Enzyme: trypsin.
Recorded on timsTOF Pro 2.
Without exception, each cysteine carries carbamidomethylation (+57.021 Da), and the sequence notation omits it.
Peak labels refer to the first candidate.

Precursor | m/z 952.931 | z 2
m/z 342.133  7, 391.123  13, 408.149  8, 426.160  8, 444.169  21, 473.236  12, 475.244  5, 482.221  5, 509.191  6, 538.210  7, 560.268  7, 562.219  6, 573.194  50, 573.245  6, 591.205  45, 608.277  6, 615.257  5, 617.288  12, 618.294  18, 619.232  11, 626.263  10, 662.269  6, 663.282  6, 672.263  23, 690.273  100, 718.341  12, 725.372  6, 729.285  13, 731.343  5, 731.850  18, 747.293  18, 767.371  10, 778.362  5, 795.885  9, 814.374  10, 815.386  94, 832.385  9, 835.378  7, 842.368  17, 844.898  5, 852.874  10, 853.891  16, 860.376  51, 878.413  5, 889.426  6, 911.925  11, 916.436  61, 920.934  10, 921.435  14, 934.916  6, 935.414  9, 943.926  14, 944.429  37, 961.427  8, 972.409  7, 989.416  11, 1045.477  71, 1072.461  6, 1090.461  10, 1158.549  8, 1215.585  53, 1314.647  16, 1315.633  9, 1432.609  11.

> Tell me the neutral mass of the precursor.
It comes to 1903.847 Da, via (m/z − 1.00728) × 2.

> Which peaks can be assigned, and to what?
473.236: y3 +YYK, 560.268: y4 +S, 617.288: y5 +G, 718.341: y6 +T, 815.386: y7 +P, 916.436: y8 +T, 1045.477: y9 +E, 1158.549: y10 +I, 1215.585: y11 +G, 1314.647: y12 +V, 731.343: y13^2 +M[+15.9949], 444.169: b5, 591.205: b6 +M[+15.9949], 690.273: b7 +V, 747.293: b8 +G, 860.376: b9 +I, 989.416: b10 +E, 1090.461: b11 +T, 1432.609: b15, 426.160: b5-H2O, 573.194: b6-H2O, 672.263: b7-H2O, 729.285: b8-H2O, 842.368: b9-H2O, 1072.461: b11-H2O, 832.385: a9, 961.427: a10, 943.926: prec-H2O^2, 391.123: int. DGAM[+15.9949]

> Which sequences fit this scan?
EADGAM[+15.9949]VGIETPTGSYYK
Reliability: 0.99